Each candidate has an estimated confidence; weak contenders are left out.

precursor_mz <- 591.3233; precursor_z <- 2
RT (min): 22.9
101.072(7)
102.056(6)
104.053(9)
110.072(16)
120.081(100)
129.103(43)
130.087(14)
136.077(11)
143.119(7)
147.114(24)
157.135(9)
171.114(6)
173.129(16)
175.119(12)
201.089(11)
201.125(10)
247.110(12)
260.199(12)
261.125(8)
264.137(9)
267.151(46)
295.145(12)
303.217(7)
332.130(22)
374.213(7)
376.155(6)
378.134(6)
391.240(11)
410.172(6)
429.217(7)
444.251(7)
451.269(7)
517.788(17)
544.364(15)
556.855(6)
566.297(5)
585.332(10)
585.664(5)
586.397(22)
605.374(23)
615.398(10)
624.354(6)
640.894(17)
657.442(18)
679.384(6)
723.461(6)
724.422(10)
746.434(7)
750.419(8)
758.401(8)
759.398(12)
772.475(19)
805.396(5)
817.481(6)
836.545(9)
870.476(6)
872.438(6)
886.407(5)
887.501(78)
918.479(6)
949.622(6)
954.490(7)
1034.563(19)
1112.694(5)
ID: FFDDLQIRK [high, 99%]
Modifications: none | Formula: C55H84N14O15 | Calculated monoisotopic mass: 1180.6241 Da | Mass error: +6.8 ppm | Bond coverage: 7 of 8 | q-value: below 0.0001 | Species: Acididesulfobacillus acetoxydans | Measured neutral mass: 1180.632 Da | Order not shown by the fragments: Q6-I7
Assigned peaks:
120.081  imm(F)
887.501  y7
267.151  a2
129.103  y1-18
147.114  y1
772.475  y6
1034.563  y8
657.442  y5
517.788  y8^2
544.364  y4
130.087  y1-17
295.145  b2
444.251  y7^2
101.072  imm(Q)
303.217  y2
410.172  b3
870.476  y7-17
378.134  FDD internal
Probably mixed in: QYTVAPYLIHPLTKK [z=3] - y5 586.397, y7 836.545, y8 949.622, y9 1112.694

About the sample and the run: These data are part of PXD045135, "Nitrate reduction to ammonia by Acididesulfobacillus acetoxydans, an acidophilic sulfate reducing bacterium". In terms of species, the sample is from Acididesulfobacillus acetoxydans. Sample conditions: strain: DSM 29876; material: cells; medium: anoxic basal medium with glycerol and yeast extract; time: mid-exponential phase; treatment: nitrate as electron acceptor (20 mM nitrate). The peptides result from digestion with trypsin. The fragmentation method was HCD, and the measurements were made on Orbitrap Exploris 480.